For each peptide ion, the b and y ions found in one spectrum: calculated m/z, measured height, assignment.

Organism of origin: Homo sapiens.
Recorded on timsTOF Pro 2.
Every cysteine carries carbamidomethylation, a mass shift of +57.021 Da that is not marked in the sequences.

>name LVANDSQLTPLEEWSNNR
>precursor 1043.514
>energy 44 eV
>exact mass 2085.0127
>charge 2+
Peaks
490.237,1000 = y4 | 403.205,995 = y3 | 1245.586,893 = y10 | 728.357,795 = b7 | 676.316,502 = y5 | 942.489,463 = b9 | 841.441,415 = b8 | 805.359,385 = y6 | 600.299,380 = b6 | 1144.538,254 = y9
$$$$

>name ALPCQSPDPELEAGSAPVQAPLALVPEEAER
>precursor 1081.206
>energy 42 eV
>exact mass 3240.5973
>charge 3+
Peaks
809.944,1000 = y15^2 | 1336.674,948 = y26^2 | 1529.245,935 = y29^2 | 1294.700,915 = y12 | 730.337,706 = y6 | 1095.478,621 = b10 | 829.405,392 = y7 | 1126.610,235 = y10 | 942.489,131 = y8
$$$$

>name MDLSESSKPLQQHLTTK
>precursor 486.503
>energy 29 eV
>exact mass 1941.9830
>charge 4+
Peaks
248.160,1000 = y2 | 748.907,838 = y13^2 | 792.423,653 = y14^2 | 462.292,604 = y4 | 684.386,579 = y12^2 | 349.208,575 = y3 | 484.780,572 = y8^2 | 1065.605,572 = y9 | 533.306,562 = y9^2 | 741.356,498 = b13^2 |
968.552,442 = y8 | 640.870,347 = y11^2 | 855.468,298 = y7 | 599.351,288 = y5 | 727.410,214 = y6
$$$$

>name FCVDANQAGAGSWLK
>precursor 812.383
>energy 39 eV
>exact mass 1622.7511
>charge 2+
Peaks
308.106,1000 = b2 | 522.202,870 = b4 | 718.388,717 = y7 | 593.239,681 = b5 | 407.175,583 = b3 | 917.484,496 = y9 | 661.367,424 = y6 | 590.330,406 = y5 | 1102.564,388 = y11 | 1031.527,380 = y10 |
789.425,355 = y8 | 1316.659,348 = y13 | 906.377,337 = b8 | 707.282,330 = b6 | 533.308,301 = y4 | 446.276,272 = y3 | 835.340,246 = b7 | 1217.591,36 = y12
$$$$

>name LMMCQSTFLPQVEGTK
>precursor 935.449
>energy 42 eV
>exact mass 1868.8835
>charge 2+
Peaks
758.404,1000 = y7 | 376.172,555 = b3 | 999.410,544 = b8 | 1112.494,513 = b9 | 434.225,505 = y4 | 305.182,495 = y3 | 1206.636,480 = y11 | 533.293,406 = y5 | 664.262,391 = b5 | 871.488,356 = y8 |
1018.557,342 = y9 | 1119.604,267 = y10 | 1436.673,132 = b12
$$$$

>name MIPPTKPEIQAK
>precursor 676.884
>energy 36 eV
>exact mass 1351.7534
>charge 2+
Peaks
685.388,1000 = y6 | 668.380,624 = b6 | 1011.583,559 = y9 | 914.531,516 = y8 | 813.483,489 = y7 | 1108.636,355 = y10
$$$$

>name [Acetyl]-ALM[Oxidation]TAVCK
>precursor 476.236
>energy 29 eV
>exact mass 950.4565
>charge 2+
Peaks
546.259,1000 = b5 | 645.328,779 = b6 | 725.332,748 = y6 | 477.249,743 = y4 | 578.297,743 = y5 | 838.416,593 = y7
$$$$

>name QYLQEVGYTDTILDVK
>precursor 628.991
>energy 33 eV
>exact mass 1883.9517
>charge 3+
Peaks
803.451,1000 = y7 | 818.404,993 = b7 | 1124.583,910 = y10 | 904.499,883 = y8 | 474.292,745 = y4 | 405.213,710 = b3 | 688.424,497 = y6 | 662.314,483 = b5 | 533.272,469 = b4
$$$$

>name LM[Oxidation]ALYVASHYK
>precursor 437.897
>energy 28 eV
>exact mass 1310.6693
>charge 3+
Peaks
534.267,1000 = y4 | 303.156,980 = y5^2 | 447.235,873 = y3 | 605.304,805 = y5 | 445.248,747 = b4 | 704.373,698 = y6 | 867.436,693 = y7 | 1051.557,654 = y9 | 980.520,639 = y8 | 261.127,634 = b2 |
332.164,620 = b3 | 707.380,610 = b6 | 608.311,595 = b5 | 310.176,498 = y2
$$$$

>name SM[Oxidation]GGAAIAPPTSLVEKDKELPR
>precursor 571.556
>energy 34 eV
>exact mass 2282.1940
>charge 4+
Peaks
756.425,1000 = y13^2 | 657.375,708 = y11^2 | 757.420,687 = y6 | 385.256,556 = y3 | 491.192,542 = b6 | 707.899,419 = y12^2 | 604.276,375 = b7 | 613.859,341 = y10^2 | 642.393,270 = y5 | 804.951,267 = y14^2 |
514.298,256 = y4 | 885.515,254 = y7 | 1226.710,214 = y10 | 420.155,201 = b5 | 840.470,192 = y15^2 | 1014.558,192 = y8 | 507.783,188 = y8^2 | 379.214,185 = y6^2 | 235.075,183 = b2 | 443.261,152 = y7^2 |
1113.626,139 = y9 | 557.317,130 = y9^2 | 272.172,125 = y2 | 1313.742,112 = y11 | 675.313,87 = b8 | 996.560,84 = y19^2 | 1511.843,53 = y13
$$$$

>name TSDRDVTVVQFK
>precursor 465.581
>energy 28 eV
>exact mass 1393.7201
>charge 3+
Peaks
288.125,1000 = b5^2 | 603.828,914 = y10^2 | 575.242,588 = b5 | 620.377,584 = y5 | 874.427,577 = b8 | 721.424,486 = y6 | 521.308,475 = y4 | 647.344,467 = y11^2 | 674.310,455 = b6 | 775.358,373 = b7
$$$$